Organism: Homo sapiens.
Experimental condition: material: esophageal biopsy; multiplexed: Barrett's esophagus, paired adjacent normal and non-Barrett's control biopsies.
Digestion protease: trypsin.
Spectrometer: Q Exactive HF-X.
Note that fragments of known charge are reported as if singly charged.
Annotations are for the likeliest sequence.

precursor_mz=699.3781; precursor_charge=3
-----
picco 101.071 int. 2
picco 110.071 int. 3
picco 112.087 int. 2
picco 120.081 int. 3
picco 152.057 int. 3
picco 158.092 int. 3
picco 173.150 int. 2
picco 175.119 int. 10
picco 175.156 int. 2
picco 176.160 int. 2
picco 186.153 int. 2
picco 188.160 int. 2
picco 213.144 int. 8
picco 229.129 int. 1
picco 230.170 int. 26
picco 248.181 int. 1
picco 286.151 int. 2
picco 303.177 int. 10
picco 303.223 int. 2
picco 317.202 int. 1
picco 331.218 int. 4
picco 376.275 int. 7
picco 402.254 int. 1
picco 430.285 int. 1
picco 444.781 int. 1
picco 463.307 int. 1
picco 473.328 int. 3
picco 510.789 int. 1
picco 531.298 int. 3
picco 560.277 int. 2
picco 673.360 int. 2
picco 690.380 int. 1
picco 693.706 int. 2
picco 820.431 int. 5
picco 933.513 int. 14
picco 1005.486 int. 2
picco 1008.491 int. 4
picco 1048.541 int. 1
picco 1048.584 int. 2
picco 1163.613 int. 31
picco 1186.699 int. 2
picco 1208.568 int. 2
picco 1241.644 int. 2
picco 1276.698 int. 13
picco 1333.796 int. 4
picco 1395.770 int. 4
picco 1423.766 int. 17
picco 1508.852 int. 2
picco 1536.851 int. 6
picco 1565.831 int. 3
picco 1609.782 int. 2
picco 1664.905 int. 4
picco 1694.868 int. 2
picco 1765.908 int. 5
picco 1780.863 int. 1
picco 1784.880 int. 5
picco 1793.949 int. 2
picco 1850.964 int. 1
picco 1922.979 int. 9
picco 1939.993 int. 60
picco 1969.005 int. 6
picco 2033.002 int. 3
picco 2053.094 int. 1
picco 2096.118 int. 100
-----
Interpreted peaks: imm. Q (101.071), imm. R-NH3 (112.087), imm. F (120.081), y1-NH3+ (158.092), y1+ (175.119), y2-NH3+ (229.129), cleaved tag (230.170), y3-NH3+ (286.151), y3+ (303.177), a1+ (303.223), b1+ (331.218), b2+ (402.254), b4++ (444.781), b3+ (531.298), y5+ (560.277), y6+ (673.360), parent-NH3+++ (693.706), y7+ (820.431), y8+ (933.513), y9+ (1048.541), b5+ (1048.584), b6+ (1163.613), y10+ (1208.568), b7+ (1276.698), a8+ (1395.770), b8+ (1423.766), a9+ (1508.852), b9+ (1536.851), y11+ (1565.831), b10+ (1664.905), y12+ (1694.868), y13+ (1765.908), b11+ (1793.949), b12+ (1850.964), parent+ (2096.118)
Proposed sequence: (tmt)-TAEK(tmt)C(cam)DLFIQEGAR
Estimated confidence: 0.99
Close rivals: nothing close
PTMs: a TMT 6/10/11-plex tag on the N-terminus, a TMT 6/10/11-plex tag on K4 and carbamidomethylation on C5
Matched intensity: 67%
Bonds covered: 13 of 13
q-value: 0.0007
Residues whose order the peaks leave open: none